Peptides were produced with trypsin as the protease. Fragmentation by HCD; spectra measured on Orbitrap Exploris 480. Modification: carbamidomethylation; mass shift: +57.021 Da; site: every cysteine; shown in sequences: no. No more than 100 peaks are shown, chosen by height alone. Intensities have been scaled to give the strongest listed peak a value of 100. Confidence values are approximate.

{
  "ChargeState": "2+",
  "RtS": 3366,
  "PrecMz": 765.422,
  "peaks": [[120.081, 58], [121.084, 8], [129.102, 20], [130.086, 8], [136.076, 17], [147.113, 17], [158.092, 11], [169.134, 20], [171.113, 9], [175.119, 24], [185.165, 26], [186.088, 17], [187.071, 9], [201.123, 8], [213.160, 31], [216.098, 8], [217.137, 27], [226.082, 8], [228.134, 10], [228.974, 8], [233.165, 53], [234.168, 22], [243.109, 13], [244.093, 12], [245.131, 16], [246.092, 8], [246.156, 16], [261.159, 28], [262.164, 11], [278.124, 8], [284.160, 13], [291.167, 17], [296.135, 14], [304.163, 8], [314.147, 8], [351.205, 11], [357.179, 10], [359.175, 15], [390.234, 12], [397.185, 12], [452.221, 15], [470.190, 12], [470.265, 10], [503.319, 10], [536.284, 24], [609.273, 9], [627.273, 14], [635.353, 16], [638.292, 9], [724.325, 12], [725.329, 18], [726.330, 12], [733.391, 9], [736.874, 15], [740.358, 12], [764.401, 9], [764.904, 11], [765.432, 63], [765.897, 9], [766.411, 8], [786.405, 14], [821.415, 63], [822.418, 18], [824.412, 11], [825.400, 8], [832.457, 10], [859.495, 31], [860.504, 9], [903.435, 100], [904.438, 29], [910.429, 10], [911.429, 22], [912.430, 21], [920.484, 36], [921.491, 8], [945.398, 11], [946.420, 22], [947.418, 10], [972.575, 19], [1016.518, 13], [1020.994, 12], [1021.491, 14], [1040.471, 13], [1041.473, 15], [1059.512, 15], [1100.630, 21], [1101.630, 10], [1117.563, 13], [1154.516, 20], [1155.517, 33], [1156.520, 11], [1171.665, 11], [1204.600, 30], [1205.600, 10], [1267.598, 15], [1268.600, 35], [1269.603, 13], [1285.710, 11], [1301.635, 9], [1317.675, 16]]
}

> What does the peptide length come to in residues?
A total of 16 residues.

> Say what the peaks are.
y1 +K = 147.113, y3 +SG = 291.167, y4 +V = 390.234, y5 +I = 503.319, y9 = 859.495, y10 +L = 972.575, y12 +GA = 1100.630, y13 +A = 1171.665, y14 +N = 1285.710, b2 +IM = 245.131, b3 +N = 359.175, y1-H2O = 129.102, y1-NH3 = 130.086, b10-NH3 = 911.429, a2 = 217.137, y9 isotope = 860.504, b10-NH3 isotope = 912.430, y12 isotope = 1101.630

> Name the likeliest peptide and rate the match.
#1 IMNAGALGAEVIVSGK	0.99

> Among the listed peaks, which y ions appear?
y1, y3, y4, y5, y9, y10, y12, y13 and y14.